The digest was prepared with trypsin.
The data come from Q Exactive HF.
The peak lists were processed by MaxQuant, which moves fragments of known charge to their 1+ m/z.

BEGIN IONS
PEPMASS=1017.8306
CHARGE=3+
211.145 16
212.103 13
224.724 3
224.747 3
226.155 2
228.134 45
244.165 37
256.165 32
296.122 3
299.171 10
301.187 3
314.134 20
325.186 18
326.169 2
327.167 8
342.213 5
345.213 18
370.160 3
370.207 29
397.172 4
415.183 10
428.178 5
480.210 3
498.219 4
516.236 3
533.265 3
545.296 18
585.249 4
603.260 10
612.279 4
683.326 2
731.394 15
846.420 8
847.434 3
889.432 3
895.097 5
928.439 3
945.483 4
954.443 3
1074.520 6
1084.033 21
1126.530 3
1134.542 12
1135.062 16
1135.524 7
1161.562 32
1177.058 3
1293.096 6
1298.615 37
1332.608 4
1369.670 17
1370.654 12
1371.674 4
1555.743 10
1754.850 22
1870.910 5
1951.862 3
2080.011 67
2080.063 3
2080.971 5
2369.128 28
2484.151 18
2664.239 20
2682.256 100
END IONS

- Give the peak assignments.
  y2 +PK at 244.165; y3 +T at 345.213; y5 +AE at 545.296; y7 +SV at 731.394; y8 +D at 846.420; y9 +V at 945.483; y10 +E at 1074.520; y11 +S at 1161.562; y12 +H at 1298.615; y13 +A at 1369.670; y15 +SV at 1555.743; y17 +AQ at 1754.850; y20 +PID at 2080.011; y21^2+ +S at 1084.033; y22^2+ +T at 1134.542; y23 +T at 2369.128; y24 +D at 2484.151; y25^2+ +T at 1293.096; y26 +P at 2682.256; b3 +AAL at 256.165; b4 +N at 370.207; b7 +PTD at 683.326; y2-H2O at 226.155; y26-H2O at 2664.239; b10-H2O at 954.443; a4 at 342.213; internal-PI at 211.145; internal-NP at 212.103; internal-LN at 228.134; internal-PTD-H2O at 296.122; internal-ALN at 299.171; internal-PTD at 314.134; internal-LNP at 325.186; internal-PID at 326.169; internal-PTDT at 415.183; internal-NPTD at 428.178; internal-PTDTTS at 603.260

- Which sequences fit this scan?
  AALNPTDTTSPIDAQSVAHSEVDSVAETPK
Conf.: confident, 99%

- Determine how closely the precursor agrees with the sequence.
  The calculated value is m/z 1017.8299, and the resulting error is +0.6 ppm.